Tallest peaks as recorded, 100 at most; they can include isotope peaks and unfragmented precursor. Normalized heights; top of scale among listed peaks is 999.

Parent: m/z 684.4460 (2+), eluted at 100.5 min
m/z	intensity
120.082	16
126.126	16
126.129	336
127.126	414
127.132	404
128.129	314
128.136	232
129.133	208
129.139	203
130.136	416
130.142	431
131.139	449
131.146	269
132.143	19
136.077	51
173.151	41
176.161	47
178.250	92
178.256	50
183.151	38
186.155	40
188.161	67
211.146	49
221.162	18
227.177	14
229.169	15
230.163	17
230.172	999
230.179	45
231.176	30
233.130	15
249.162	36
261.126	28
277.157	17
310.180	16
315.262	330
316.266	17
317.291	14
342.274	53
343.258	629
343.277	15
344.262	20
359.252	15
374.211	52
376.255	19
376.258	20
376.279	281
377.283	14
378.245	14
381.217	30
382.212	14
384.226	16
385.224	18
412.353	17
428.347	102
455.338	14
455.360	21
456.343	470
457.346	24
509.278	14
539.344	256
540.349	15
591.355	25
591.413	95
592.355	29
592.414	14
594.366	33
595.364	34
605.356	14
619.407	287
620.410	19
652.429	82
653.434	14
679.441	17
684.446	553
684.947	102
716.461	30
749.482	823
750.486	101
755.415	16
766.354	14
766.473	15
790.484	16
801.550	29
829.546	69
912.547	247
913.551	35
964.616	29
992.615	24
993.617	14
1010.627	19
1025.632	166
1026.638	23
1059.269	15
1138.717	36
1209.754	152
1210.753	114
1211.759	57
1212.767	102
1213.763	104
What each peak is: 230.172 -> tag ion | 749.482 -> y4 | 343.258 -> b1 | 684.446 -> prec(2+) | 456.343 -> b2 | 131.139 -> tag reporter | 130.142 -> tag reporter | 130.136 -> tag reporter | 127.126 -> tag reporter | 127.132 -> tag reporter | 126.129 -> tag reporter | 315.262 -> a1 | 128.129 -> tag reporter | 619.407 -> b3 | 376.279 -> y1 | 131.146 -> tag reporter | 539.344 -> y2 | 912.547 -> y5 | 128.136 -> tag reporter | 129.133 -> tag reporter | 129.139 -> tag reporter | 1025.632 -> y6 | 428.347 -> a2 | 684.947 -> prec(2+) M+1 | 750.486 -> y4 M+1 | 591.413 -> a3 | 652.429 -> y3 | 829.546 -> b5 | 374.211 -> internal IYP | 136.077 -> imm Y | 211.146 -> internal PL | 183.151 -> internal PL-CO | 249.162 -> internal IY-CO | 913.551 -> y5 M+1 | 231.176 -> tag ion M+1 | 716.461 -> b4 | 801.550 -> a5 | 964.616 -> a6 | 261.126 -> internal YP | 992.615 -> b6 | 457.346 -> b2 M+1 | 1026.638 -> y6 M+1 | 344.262 -> b1 M+1 | 620.410 -> b3 M+1 | 132.143 -> tag reporter M+1 | 316.266 -> a1 M+1 | 277.157 -> internal IY | 126.126 -> tag reporter | 540.349 -> y2 M+1 | 233.130 -> internal YP-CO | 359.252 -> y1-NH3 | 653.434 -> y3 M+1 | 993.617 -> b6 M+1 | 377.283 -> y1 M+1 | 592.414 -> a3 M+1
Top candidate: (tmt)-IIYPLYK(tmt)
Certainty: 99%
Mods: a TMT 6/10/11-plex tag on the N-terminus and a TMT 6/10/11-plex tag on K7; Chemical formula: C63[13C]8H112N10[15N]2O14; Calculated mass: 1366.8630 Da; Explained intensity: 86%; Bonds covered: 6 of 6; Measured neutral mass: 1366.877 Da

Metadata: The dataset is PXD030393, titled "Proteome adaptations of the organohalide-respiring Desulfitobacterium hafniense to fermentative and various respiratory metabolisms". Sampled organism(s): Desulfitobacterium hafniense DCB-2. Conditions of this sample: strain: DCB-2; material: cells; extract: OFF-Gel peptide fraction; fraction: 12. Proteolytic enzyme: trypsin. The instrument in this experiment was Orbitrap Fusion Lumos; ions were fragmented by HCD.